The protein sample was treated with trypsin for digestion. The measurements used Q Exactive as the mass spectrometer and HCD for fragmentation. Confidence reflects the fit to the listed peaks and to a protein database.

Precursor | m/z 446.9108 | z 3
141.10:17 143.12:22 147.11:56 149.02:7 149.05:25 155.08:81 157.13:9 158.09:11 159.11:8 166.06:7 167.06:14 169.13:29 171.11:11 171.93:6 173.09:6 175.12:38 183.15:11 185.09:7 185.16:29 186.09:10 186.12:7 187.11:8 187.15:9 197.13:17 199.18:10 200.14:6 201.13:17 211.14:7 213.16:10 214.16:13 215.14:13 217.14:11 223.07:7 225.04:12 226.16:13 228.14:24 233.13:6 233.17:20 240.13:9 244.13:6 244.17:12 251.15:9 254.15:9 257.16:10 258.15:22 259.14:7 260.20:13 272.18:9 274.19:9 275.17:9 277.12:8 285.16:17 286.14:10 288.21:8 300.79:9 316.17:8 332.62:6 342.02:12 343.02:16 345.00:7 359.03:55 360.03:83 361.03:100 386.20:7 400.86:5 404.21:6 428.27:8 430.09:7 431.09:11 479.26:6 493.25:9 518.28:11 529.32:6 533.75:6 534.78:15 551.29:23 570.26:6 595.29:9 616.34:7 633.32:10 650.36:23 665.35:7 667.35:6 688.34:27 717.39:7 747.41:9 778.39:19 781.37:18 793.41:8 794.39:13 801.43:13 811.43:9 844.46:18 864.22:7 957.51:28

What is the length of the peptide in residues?
12 residues long.

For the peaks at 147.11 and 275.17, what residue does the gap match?
Measured gap 128.06 versus residue mass 128.06: a match to glutamine (Q).

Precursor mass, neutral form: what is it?
1337.711 Da; that is (m/z − 1.00728) times 3.

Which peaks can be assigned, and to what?
y1 147.11, b2 155.08, a3 226.16, b3 254.15, y2-H2O 257.16, y2-NH3 258.15, y2 275.17, int. VQG 285.16, y3-H2O 386.20, y3 404.21, y8^2 479.26, y9-NH3^2 534.78, y4 551.29, y5 688.34, y6 801.43, y8 957.51

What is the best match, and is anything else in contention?
GPVQGVIHFEQK [99%]

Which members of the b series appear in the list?
b2 and b3.

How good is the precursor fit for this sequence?
Error +1.0 ppm vs. calculated m/z 446.9103.

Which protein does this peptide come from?
Superoxide dismutase [Cu-Zn] (Sod1, P07632), residues 13 to 24 (other genes whose proteins hold it: 1).

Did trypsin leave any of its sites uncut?
No, none.